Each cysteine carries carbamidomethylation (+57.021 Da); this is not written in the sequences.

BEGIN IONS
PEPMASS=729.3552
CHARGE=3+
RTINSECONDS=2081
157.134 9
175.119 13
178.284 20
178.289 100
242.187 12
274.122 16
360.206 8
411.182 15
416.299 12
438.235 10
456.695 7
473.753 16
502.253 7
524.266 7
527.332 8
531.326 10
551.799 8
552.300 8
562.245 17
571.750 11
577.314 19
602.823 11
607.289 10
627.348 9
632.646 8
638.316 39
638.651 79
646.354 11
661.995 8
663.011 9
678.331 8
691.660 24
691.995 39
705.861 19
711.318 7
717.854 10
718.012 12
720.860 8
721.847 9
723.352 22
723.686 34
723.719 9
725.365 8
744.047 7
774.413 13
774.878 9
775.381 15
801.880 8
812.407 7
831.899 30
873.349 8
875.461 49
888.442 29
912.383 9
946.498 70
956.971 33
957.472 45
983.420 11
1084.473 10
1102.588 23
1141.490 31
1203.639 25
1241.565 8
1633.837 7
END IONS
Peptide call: ICHLNNCATGVATQDDKLR 99%
Elemental formula: C88H148N30O31S2
Calculated monoisotopic mass: 2185.0368 Da
Matched intensity: 63%
Cleavages seen: 17 of 18
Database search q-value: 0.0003
Protein match: Glutamate synthase [NADPH] large chain (gltB, P09831)
Protein positions: 1107-1125
Neutral mass: 2185.044 Da
Identified fragments:
| m/z | ion |
|---|---|
| 946.498 | y8+ |
| 875.461 | y7+ |
| 957.472 | y17++ isotope |
| 638.316 | b5+ |
| 691.995 | y18+++ isotope |
| 723.686 | precursor-NH3+++ |
| 956.971 | y17++ |
| 1141.490 | b10+ |
| 831.899 | y15++ |
| 888.442 | y16++ |
| 1203.639 | y11+ |
| 691.660 | y18+++ |
| 1102.588 | y10+ |
| 723.352 | precursor-H2O+++ |
| 562.245 | b10-H2O++ |
| 274.122 | b2+ |
| 473.753 | y8++ |
| 411.182 | b3+ |
| 775.381 | y14++ isotope |
| 774.413 | y6+ |
| 175.119 | y1+ |
| 416.299 | y3+ |
| 242.187 | internal KL |
| 646.354 | y5+ |
| 983.420 | b8+ |
| 1084.473 | b9+ |
| 531.326 | y4+ |
| 438.235 | y7++ |
| 717.854 | y13++ |
| 912.383 | b7+ |
| 774.878 | y14++ |
| 552.300 | y10++ isotope |
| 551.799 | y10++ |
| 456.695 | b7++ |
| 524.266 | b4+ |

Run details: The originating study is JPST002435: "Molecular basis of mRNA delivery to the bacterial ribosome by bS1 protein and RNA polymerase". The sample derives from Escherichia coli. Sample conditions: fraction: peptide SEC fraction 10. The peptides result from digestion with trypsin. The instrument in this experiment was Orbitrap Fusion Lumos; ions were fragmented by HCD.